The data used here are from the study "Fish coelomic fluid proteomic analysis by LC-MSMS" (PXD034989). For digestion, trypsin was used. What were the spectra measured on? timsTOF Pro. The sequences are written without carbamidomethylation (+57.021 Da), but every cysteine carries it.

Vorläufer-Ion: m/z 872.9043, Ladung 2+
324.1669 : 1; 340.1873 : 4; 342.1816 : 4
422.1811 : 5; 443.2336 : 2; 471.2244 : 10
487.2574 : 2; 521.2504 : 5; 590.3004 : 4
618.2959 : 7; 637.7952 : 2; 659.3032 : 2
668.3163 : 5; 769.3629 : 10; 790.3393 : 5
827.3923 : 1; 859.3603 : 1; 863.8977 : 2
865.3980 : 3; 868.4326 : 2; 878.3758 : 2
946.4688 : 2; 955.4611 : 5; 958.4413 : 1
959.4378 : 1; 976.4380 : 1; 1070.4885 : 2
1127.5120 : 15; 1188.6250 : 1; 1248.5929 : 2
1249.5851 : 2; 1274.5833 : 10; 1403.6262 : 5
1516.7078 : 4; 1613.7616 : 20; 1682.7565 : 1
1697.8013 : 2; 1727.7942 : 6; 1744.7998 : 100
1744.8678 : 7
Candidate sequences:
- MPLEFGDSVTFVCSR	confident
Theoretical neutral mass: 1743.7960 Da; Error: -1.1 ppm; Bond coverage: 12 of 14; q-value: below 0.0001; Observed mass: 1743.794 Da; Order taken from the database: C13-R15
Fragment matches:
422.1811  y3 +CSR
521.2504  y4 +V
668.3163  y5 +F
769.3629  y6 +T
868.4326  y7 +V
955.4611  y8 +S
1070.4885  y9 +D
1127.5120  y10 +G
1274.5833  y11 +F
637.7952  y11++
1403.6262  y12 +E
1516.7078  y13 +L
1613.7616  y14 +P
342.1816  b3 +MPL
471.2244  b4 +E
618.2959  b5 +F
790.3393  b7 +GD
976.4380  b9 +SV
859.3603  b8-H2O
958.4413  b9-H2O
443.2336  a4
590.3004  a5
863.8977  parent-H2O++
1744.7998  parent
340.1873  int(PLE)
487.2574  int(PLEF)
659.3032  int(PLEFGD)
959.4378  b9-H2O 13C